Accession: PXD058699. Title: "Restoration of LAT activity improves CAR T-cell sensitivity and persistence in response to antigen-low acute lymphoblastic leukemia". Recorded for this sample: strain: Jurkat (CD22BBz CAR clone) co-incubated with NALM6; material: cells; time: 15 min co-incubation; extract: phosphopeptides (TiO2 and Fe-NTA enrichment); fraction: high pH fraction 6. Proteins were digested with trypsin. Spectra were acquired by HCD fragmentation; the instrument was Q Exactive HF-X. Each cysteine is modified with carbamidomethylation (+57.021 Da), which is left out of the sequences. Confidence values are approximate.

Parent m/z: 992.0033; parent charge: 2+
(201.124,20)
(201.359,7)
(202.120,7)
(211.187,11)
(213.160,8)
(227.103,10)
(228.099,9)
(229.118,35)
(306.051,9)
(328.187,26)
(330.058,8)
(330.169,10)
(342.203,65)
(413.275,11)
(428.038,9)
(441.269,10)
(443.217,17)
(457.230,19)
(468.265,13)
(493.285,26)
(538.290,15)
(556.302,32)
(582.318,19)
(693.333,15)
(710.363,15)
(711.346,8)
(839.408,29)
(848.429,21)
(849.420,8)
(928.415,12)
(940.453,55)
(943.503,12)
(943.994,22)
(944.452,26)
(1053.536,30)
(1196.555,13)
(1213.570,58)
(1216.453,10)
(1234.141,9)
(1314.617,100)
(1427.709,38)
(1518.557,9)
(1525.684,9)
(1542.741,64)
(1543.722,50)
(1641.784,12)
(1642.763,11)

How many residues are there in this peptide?
A total of 17 residues.

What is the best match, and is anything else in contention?
LDIVDLTCLTEQNSTEK[Label:2H(4)] (confidence 99%)

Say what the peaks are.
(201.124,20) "a2"
(201.359,7) "n/a"
(202.120,7) "n/a"
(211.187,11) "n/a"
(213.160,8) "internal IV"
(227.103,10) "n/a"
(228.099,9) "n/a"
(229.118,35) "b2"
(306.051,9) "n/a"
(328.187,26) "internal DIV"
(330.058,8) "n/a"
(330.169,10) "internal DLT"
(342.203,65) "b3"
(413.275,11) "a4"
(428.038,9) "n/a"
(441.269,10) "b4"
(443.217,17) "internal DIVD"
(457.230,19) "n/a"
(468.265,13) "y4"
(493.285,26) "n/a"
(538.290,15) "b5-H2O"
(556.302,32) "b5"
(582.318,19) "n/a"
(693.333,15) "y6-NH3"
(710.363,15) "y6"
(711.346,8) "n/a"
(839.408,29) "y7"
(848.429,21) "n/a"
(849.420,8) "n/a"
(928.415,12) "n/a"
(940.453,55) "y8"
(943.503,12) "n/a"
(943.994,22) "n/a"
(944.452,26) "n/a"
(1053.536,30) "y9"
(1196.555,13) "y10-NH3"
(1213.570,58) "y10"
(1216.453,10) "n/a"
(1234.141,9) "n/a"
(1314.617,100) "y11"
(1427.709,38) "y12"
(1518.557,9) "n/a"
(1525.684,9) "y13-NH3"
(1542.741,64) "y13"
(1543.722,50) "n/a"
(1641.784,12) "y14"
(1642.763,11) "n/a"

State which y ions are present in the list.
y4, y6, y7, y8, y9, y10, y11, y12, y13 and y14.

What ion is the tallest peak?
m/z 1314.617 = y11; the last 11 residues (TCLTEQNSTEK), charge 1+.

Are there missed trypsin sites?
None present.